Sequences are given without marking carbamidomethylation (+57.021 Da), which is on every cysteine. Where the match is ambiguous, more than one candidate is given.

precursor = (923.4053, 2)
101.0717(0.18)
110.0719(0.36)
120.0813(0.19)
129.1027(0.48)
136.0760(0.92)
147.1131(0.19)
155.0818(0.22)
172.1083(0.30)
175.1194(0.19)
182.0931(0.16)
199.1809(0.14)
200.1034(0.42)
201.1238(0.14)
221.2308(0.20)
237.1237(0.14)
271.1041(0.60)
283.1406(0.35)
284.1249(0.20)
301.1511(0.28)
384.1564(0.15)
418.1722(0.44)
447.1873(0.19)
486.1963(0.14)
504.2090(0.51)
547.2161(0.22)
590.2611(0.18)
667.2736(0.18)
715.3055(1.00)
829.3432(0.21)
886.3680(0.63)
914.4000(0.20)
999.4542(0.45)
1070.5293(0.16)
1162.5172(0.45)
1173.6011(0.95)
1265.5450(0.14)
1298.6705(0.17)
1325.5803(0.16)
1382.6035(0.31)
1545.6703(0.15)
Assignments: a1 (101.0717) | imm(H) (110.0719) | imm(F) (120.0813) | imm(Y) (136.0760) | a2 (172.1083) | b2-H2O (182.0931) | b2 (200.1034) | y2 (271.1041) | b3-H2O (283.1406) | b3-NH3 (284.1249) | b3 (301.1511) | internal YGY (384.1564) | y3 (418.1722) | b4-NH3 (447.1873) | b5-NH3 (504.2090) | y4 (547.2161) | b6-NH3 (667.2736) | y6 (715.3055) | y7 (829.3432) | y8 (886.3680) | precursor-H2O++ (914.4000) | y9 (999.4542) | y10 (1162.5172) | y11 (1325.5803) | y12 (1382.6035) | y13 (1545.6703)
Best hit: QATYGYYLGNPAEFHD
Conf.: 0.99
Monoisotopic mass: 1844.8006 Da; Precursor mass error: -2.5 ppm; Source protein: Reticulocalbin-1 (RCN1, Q15293); Protein's organism: Homo sapiens; Observed mass: 1844.796 Da; Order taken from the database: Q1-A2, P11-A12, H15-D16

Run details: Sample species: Homo sapiens. Recorded for this sample: material: bladder tissue; method: LC-MS/MS, Q Exactive HF. Fragment ions were generated by HCD.